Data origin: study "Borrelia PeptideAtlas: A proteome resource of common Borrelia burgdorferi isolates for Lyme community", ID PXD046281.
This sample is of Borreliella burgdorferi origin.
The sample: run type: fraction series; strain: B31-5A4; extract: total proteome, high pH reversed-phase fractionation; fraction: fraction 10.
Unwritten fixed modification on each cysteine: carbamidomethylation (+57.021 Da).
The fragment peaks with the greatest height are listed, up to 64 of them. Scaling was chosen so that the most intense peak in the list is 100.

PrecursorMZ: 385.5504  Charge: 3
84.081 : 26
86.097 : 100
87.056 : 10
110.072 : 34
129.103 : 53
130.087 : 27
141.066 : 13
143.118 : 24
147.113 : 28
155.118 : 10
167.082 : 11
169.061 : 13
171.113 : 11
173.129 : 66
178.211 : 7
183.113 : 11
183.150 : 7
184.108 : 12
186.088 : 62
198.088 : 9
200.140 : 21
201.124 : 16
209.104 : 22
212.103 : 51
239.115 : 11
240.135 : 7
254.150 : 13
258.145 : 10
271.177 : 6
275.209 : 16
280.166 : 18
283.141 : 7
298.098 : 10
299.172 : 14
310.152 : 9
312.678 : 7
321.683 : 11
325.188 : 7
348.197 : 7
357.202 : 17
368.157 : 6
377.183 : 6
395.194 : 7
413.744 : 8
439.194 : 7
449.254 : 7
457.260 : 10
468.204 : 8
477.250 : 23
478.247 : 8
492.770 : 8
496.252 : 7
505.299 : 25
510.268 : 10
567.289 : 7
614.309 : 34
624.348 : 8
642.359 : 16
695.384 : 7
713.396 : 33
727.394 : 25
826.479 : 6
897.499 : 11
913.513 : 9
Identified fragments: 147.113 is y1 +K; 477.250 is y4 +CGI; 614.309 is y5 +H; 727.394 is y6 +L; 897.499 is y8 +GL; 449.254 is y8²⁺; 492.770 is y9²⁺ +S; 171.113 is b2 +VA; 258.145 is b3 +S; 129.103 is y1-H2O; 130.087 is y1-NH3; 240.135 is b3-H2O; 143.118 is a2; 468.204 is internal LHCG; 84.081 is imm. K-NH3; 86.097 is imm. L/I; 110.072 is imm. H; 478.247 is y4+i
Candidate peptides:
1. VASGLLHCGIK 0.99
Modified residues: only the fixed ones
Formula: C50H87N15O14S
Error: +1.4 ppm
Precursor neutral mass: 1153.629 Da
Order taken from the database: V1-A2, G4-L5, C8-I10